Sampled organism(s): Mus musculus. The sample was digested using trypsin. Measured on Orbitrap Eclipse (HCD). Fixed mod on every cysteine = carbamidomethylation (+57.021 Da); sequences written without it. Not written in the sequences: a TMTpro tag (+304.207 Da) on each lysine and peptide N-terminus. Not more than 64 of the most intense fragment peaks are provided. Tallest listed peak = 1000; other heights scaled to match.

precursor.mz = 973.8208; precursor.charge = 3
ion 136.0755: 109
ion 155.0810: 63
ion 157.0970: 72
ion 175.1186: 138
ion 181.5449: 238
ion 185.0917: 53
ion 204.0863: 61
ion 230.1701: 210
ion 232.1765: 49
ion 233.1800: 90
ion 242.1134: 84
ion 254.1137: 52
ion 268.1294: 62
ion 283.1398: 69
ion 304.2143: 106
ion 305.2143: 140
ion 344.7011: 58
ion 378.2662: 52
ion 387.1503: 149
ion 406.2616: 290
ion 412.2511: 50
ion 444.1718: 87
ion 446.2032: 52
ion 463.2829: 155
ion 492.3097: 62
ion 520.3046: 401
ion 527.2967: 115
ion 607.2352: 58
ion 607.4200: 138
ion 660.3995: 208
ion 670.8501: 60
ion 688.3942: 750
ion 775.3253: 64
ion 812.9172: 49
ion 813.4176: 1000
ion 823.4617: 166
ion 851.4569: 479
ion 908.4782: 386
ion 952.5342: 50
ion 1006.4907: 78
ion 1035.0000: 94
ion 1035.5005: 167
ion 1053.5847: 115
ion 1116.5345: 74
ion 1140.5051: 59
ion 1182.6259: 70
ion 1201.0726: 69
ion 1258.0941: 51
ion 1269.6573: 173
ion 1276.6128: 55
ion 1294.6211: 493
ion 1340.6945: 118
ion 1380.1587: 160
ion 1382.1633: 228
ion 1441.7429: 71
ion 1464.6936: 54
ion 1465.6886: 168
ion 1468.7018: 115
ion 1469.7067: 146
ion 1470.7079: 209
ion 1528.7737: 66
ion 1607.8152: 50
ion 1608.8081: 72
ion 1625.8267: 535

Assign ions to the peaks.
imm. Y	136.0755
internal GP	155.0810
internal PS-CO	157.0970
y1	175.1186
internal PS	185.0917
internal GPS	242.1134
internal GGPA	283.1398
y2^2	304.2143
tag ion	305.2143
a1	378.2662
internal PSSD	387.1503
b1	406.2616
y4^2	412.2511
b2	463.2829
a3	492.3097
b3	520.3046
y6^2	527.2967
y2	607.4200
a5	660.3995
y9^2	670.8501
b5	688.3942
y12^2	813.4176
a6	823.4617
b6	851.4569
b7	908.4782
y5	952.5342
y16^2	1006.4907
y17^2	1035.0000
y17^2+i	1035.5005
y6	1053.5847
y18^2	1116.5345
y7	1182.6259
y8	1269.6573
b11-H2O	1276.6128
b11	1294.6211
y9	1340.6945
y10	1441.7429
y11	1528.7737
y12-H2O	1607.8152
y12-NH3	1608.8081
y12	1625.8267

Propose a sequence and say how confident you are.
TGGPAYGPSSDPSTASETESEKR, 0.99